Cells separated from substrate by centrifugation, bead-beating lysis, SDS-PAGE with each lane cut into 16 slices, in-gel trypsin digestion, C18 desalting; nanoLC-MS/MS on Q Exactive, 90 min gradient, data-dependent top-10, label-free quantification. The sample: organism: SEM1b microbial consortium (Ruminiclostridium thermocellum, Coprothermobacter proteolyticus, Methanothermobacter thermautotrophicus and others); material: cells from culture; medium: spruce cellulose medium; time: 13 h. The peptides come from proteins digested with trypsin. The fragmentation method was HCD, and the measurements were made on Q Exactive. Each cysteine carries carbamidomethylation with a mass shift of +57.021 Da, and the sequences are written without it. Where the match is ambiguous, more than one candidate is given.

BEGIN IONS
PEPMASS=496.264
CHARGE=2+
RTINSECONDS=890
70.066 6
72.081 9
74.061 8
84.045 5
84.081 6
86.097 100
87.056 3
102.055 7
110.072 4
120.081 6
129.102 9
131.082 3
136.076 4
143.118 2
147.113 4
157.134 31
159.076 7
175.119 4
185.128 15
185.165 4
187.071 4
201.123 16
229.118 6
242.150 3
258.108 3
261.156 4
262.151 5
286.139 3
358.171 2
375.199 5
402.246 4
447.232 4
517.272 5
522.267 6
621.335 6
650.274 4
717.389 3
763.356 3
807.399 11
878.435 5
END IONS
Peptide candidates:
- LAGEVFNNK [99%]
PTMs: none
Chemical formula: C44H70N12O14
Calculated mass: 990.5134 Da
Intensity explained: 82%
Protein's organism: Acetivibrio thermocellus
Annotated peaks: 86.097 = Imm-L/I, 157.134 = a2, 201.123 = int(EV-CO), 185.128 = b2, 807.399 = y7, 72.081 = Imm-V, 129.102 = y1-H2O, 159.076 = int(GE-CO), 102.055 = Imm-E, 522.267 = y4, 229.118 = int(EV), 120.081 = Imm-F, 621.335 = y5, 84.081 = Imm-K-NH3, 878.435 = y8, 375.199 = y3, 84.045 = Imm-E-H2O, 187.071 = int(GE), 261.156 = y2, 147.113 = y1, 242.150 = b3, 286.139 = int(GEV), 87.056 = Imm-N, 258.108 = int(AGE), 358.171 = y3-NH3